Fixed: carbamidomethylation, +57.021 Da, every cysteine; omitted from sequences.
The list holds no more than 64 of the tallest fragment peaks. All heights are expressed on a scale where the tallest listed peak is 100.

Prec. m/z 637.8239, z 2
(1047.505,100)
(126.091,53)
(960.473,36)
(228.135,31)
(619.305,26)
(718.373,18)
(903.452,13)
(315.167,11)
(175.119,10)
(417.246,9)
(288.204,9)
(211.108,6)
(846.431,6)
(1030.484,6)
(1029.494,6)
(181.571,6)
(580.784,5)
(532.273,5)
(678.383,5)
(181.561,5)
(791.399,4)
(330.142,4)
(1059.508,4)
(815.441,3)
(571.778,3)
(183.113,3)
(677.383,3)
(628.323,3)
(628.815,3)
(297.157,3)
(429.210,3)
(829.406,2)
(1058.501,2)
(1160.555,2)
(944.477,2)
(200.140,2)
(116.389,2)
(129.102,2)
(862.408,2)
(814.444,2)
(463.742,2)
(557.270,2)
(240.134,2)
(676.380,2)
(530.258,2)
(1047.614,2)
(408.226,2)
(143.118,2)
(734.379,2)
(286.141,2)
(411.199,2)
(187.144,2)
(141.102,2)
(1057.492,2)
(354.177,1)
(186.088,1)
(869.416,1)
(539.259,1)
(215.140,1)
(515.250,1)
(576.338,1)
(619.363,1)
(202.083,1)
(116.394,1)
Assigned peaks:
y10 1047.505
immonium K(ac)-NH3 126.091
y9 960.473
b2 228.135
y5 619.305
y6 718.373
y8 903.452
b3 315.167
y1 175.119
y3 417.246
y2 288.204
b2-NH3 211.108
y7 846.431
y10-NH3 1030.484
y10-H2O 1029.494
y4 532.273
SGGQ internal 330.142
precursor-H2O^2 628.815
b3-H2O 297.157
b5 429.210
y7-NH3 829.406
a2 200.140
b6 557.270
immonium K(ac) 143.118
b5-H2O 411.199
b4-H2O 354.177
GQ internal 186.088
b6-H2O 539.259
y4-NH3 515.250
SGG internal 202.083
Peptide matches:
1. GK(ac)SGGQVSDELR [0.99]
Mods: acetylation on K2
Molecular formula: C51H87N17O21
Error: +5.5 ppm
Cleavages seen: 10 of 11
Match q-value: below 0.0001
Protein: Nuclear cap-binding protein subunit 2 (CBC2, Q08920)
Taxon: Saccharomyces cerevisiae
Precursor neutral mass: 1273.633 Da
Stretches of unproven order: G1-K2

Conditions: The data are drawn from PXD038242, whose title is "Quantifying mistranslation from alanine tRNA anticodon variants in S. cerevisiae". Species sampled: Saccharomyces cerevisiae. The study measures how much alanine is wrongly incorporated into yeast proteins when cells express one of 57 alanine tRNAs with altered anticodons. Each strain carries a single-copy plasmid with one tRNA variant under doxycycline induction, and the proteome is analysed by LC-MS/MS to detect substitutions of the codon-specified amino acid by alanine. Sample details: material: cells; medium: medium lacking leucine and uracil. Protein cleavage by trypsin. The instrument in this experiment was Orbitrap Eclipse; ions were fragmented by HCD.